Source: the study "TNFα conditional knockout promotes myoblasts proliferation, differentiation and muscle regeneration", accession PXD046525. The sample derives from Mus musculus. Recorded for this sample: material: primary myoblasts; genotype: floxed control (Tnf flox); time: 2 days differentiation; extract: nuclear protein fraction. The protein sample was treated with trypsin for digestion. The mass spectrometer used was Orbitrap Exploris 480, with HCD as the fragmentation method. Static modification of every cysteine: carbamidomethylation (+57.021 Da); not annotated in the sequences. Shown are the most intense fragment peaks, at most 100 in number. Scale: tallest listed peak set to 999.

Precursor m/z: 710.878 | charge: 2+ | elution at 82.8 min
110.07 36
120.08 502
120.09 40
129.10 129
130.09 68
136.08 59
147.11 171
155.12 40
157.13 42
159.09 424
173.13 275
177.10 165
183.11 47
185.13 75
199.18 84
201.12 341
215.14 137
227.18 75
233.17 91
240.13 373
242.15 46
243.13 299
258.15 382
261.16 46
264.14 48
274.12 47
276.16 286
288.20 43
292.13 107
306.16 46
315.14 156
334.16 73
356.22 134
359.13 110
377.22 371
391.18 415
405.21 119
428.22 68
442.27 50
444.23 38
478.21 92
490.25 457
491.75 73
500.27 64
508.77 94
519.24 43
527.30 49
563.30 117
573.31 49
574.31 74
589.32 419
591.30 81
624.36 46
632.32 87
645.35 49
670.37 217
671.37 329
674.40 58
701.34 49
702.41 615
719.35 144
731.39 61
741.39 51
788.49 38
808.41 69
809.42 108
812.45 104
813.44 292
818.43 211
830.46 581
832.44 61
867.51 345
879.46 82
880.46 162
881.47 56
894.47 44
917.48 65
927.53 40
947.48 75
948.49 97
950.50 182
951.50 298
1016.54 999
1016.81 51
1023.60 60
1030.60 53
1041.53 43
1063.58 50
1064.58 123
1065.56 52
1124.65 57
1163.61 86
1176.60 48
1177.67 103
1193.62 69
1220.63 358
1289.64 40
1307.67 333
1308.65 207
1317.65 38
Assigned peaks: 147.11 [y1 +K]; 276.16 [y2 +E]; 391.18 [y3 +D]; 490.25 [y4 +V]; 589.32 [y5 +V]; 702.41 [y6 +L]; 830.46 [y7 +Q]; 1016.54 [y8 +W]; 508.77 [y8^2]; 1163.61 [y9 +F]; 1220.63 [y10 +G]; 1307.67 [y11 +S]; 201.12 [b2 +LS]; 258.15 [b3 +G]; 405.21 [b4 +F]; 591.30 [b5 +W]; 719.35 [b6 +Q]; 832.44 [b7 +L]; 129.10 [y1-H2O]; 130.09 [y1-NH3]; 812.45 [y7-H2O]; 813.44 [y7-NH3]; 500.27 [y8-NH3^2]; 573.31 [y9-H2O^2]; 1289.64 [y11-H2O]; 183.11 [b2-H2O]; 240.13 [b3-H2O]; 701.34 [b6-H2O]; 173.13 [a2]; 377.22 [a4]; 563.30 [a5]; 242.15 [QL internal]; 274.12 [SGF-H2O internal]; 292.13 [SGF internal]; 306.16 [FW-CO internal]; 315.14 [WQ internal]; 334.16 [FW internal]; 478.21 [SGFW internal]; 527.30 [WQLV internal]; 120.08 [imm F]; 159.09 [imm W]
Call: LSGFWQLVVDEK
P(correct): 99%
Alternatives: nothing close
Monoisotopic mass: 1419.7398 Da | Protein match: Stalled ribosome sensor GCN1 (Gcn1, E9PVA8) | Species: Mus musculus | Neutral mass: 1419.741 Da | Order not shown by the fragments: none
Probable co-eluting peptide: LELLAAYEEVIR [z=2] - 243.13 [b2]; 288.20 [y2]; 356.22 [b3]; 879.46 [y7]; 950.50 [y8]; 1063.58 [y9]